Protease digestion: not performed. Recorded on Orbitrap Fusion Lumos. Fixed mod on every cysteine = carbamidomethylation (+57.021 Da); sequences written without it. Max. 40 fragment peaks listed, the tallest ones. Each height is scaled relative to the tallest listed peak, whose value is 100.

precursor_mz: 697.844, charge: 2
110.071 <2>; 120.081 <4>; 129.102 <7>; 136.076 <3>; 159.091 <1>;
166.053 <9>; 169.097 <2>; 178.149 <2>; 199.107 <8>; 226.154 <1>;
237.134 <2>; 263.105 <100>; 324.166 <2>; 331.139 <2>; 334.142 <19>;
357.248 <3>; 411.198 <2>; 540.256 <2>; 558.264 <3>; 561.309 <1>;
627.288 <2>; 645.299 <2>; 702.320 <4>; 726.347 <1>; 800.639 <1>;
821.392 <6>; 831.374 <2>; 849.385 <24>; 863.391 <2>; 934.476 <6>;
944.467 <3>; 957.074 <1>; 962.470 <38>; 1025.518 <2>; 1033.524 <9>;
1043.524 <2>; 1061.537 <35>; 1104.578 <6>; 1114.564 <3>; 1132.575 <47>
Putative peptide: VHSSFSGFLVAPM(ox), 99%
Molecular formula: C64H95N15O18S | Explained intensity: 90% | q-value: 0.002 | Order not shown by the fragments: V1-H2
Peak assignments: 166.053: y1+, 263.105: y2+, 334.142: y3+, 237.134: b2+, 324.166: b3+, 411.198: b4+, 558.264: b5+, 645.299: b6+, 702.320: b7+, 849.385: b8+, 962.470: b9+, 1061.537: b10+, 1132.575: b11+, 199.107: y2-CH4SO+, 540.256: b5-H2O+, 627.288: b6-H2O+, 831.374: b8-H2O+, 944.467: b9-H2O+, 1043.524: b10-H2O+, 1114.564: b11-H2O+, 821.392: a8+, 934.476: a9+, 1104.578: a11+, 169.097: internal AP, 110.071: imm H, 120.081: imm F